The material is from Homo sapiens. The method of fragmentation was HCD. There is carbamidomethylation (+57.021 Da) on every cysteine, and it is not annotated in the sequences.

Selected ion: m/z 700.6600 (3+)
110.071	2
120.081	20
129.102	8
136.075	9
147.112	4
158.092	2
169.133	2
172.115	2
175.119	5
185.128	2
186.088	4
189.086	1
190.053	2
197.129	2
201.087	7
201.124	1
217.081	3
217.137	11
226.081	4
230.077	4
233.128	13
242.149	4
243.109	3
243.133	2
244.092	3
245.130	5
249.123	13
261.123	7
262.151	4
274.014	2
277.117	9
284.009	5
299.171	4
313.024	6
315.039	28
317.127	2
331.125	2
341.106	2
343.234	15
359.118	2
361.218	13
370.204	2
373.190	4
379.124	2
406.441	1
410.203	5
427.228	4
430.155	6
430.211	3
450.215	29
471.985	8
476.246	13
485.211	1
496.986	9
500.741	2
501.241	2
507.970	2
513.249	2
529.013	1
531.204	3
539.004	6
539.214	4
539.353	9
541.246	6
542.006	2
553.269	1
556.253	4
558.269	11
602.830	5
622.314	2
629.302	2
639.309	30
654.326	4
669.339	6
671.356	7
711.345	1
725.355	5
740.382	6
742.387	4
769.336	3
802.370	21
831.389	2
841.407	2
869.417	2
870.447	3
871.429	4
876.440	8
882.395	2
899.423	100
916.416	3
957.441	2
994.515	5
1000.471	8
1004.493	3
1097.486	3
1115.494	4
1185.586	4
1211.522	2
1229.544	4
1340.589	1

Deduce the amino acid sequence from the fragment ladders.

For precursor m/z 700.6600 and charge 3+: neutral mass 2098.958 Da.

y ions in order from the C-terminus, measured from water plus a proton (19.018):
y1 175.119: +156.101 = R
y2 262.151: +87.032 = S
y3 361.218: +99.067 = V
y4 476.246: +115.028 = D
y5 639.309: +163.063 = Y
y6 802.370: +163.061 = Y
y7 899.423: +97.053 = P
y8 1000.471: +101.048 = T
y9 1115.494: +115.023 = D
y10 1229.544: +114.050 = N
The gap from the last y ion to the whole peptide (MH+) is 870.42, which corresponds to a gap, left open

b series, N-terminal residue first, counted from a proton (1.007):
b2 245.130: +244.123 = a mass that would fit F + P, or L/I + M
b3 373.190: +128.060 = Q
b5 558.269: +185.079 = a mass that would fit A + N, or G + Q
b6 671.356: +113.087 = L/I
b7 742.387: +71.031 = A
b8 871.429: +129.042 = E

Combined: [244.123]Q[185.079]LAENDTPYYDVSR. These steps give only the mass of each gap. Read L as L or I.

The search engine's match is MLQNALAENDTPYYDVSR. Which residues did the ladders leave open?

244.123 Da is ML, whose residues add up to 244.125.
185.079 Da is NA, whose residues add up to 185.080.
The whole peptide comes to 2098.963 Da, against 2098.958 measured.

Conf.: 99%
Fragment matches: 899.423 y7 | 639.309 y5 | 450.215 y7 2+ | 802.370 y6 | 233.128 internal PY-CO | 476.246 y4 | 361.218 y3 | 558.269 b5 | 217.137 a2 | 136.075 immonium Y | 1000.471 y8 | 201.087 internal AE | 671.356 b6 | 261.123 internal PY | 541.246 b5-NH3 | 430.155 internal AEND | 175.119 y1 | 245.130 b2 | 725.355 b7-NH3 | 1115.494 y9 | 230.077 internal ND | 654.326 b6-NH3 | 871.429 b8 | 427.228 internal LQNA | 242.149 internal LQ | 539.214 internal PYYD | 1229.544 y10 | 262.151 y2 | 299.171 internal NAL | 742.387 b7 | 186.088 internal NA | 373.190 b3 | 226.081 internal EN-H2O | 243.109 internal QN | 217.081 internal DT | 1097.486 y9-H2O | 244.092 internal EN | 501.241 y8 2+ isotope | 1211.522 y10-H2O | 185.128 internal AL | 500.741 y8 2+ | 341.106 internal END-H2O | 359.118 internal END | 882.395 y7-NH3 | 331.125 internal NDT | 158.092 y1-NH3 | 189.086 internal DT-CO